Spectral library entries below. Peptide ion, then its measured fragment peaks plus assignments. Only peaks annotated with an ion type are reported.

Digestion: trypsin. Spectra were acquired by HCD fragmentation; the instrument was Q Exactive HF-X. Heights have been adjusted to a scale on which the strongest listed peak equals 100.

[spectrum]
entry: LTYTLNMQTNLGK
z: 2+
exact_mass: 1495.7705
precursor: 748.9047
101.073 : 13 immonium Q
129.104 : 44 y1-H2O
130.088 : 6 y1-NH3
136.078 : 100 immonium Y
147.115 : 15 y1
187.147 : 35 a2
197.131 : 9 b2-H2O
204.137 : 21 y2
215.142 : 36 b2
317.222 : 7 y3
360.196 : 19 b3-H2O
431.267 : 8 y4
479.257 : 9 b4
532.316 : 16 y5
643.348 : 7 y6-NH3
660.382 : 11 y6
791.422 : 19 y7
905.462 : 38 y8
1018.550 : 25 y9
1119.598 : 29 y10
1282.661 : 14 y11
Probability: 99%